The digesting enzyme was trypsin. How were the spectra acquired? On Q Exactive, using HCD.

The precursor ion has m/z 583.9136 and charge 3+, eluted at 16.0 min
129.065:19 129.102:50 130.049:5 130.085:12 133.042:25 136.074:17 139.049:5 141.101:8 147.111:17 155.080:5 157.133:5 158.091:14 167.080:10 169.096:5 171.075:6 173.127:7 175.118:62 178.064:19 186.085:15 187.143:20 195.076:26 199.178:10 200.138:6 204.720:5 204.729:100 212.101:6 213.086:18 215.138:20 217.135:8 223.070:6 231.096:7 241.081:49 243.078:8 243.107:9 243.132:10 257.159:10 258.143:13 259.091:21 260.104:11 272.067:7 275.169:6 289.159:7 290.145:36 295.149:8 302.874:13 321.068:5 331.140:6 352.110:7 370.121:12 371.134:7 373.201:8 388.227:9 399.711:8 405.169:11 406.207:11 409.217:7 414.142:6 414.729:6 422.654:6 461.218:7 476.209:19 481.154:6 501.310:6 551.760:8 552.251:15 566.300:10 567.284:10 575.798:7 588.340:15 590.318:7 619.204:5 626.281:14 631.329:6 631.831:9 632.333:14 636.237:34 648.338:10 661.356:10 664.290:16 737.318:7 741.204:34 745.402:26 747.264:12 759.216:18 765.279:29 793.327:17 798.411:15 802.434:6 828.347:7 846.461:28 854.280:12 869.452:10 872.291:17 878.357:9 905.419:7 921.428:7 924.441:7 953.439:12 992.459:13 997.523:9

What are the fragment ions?
y1 +K 147.111; y2 +Q 275.169; y3 +M 406.207; y5 +EE 664.290; y6 +E 793.327; y7 +K 921.428; y7++ 461.218; y8 +A 992.459; y10++ +MQ 626.281; b2 +[Gln->pyro-Glu]-QE 241.081; b3 +E 370.121; y1-H2O 129.102; y1-NH3 130.085; y2-H2O 257.159; y2-NH3 258.143; y9-H2O++ 551.760; y9-NH3++ 552.251; b2-H2O 223.070; b3-H2O 352.110; b4-H2O 481.154; a2 213.086

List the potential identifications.
[Gln->pyro-Glu]-QEEEMQAKEEEMQK
Match probability: 0.99
Apparently also in the isolation window: EC[Carbamidomethyl]C[Carbamidomethyl]HGDLLEC[Carbamidomethyl]ADDR (3+, m/z 583.89): y1 175.118; y2 290.145; y3 405.169; y5 636.237; b6 759.216; y6 765.279; b7 872.291; y7 878.357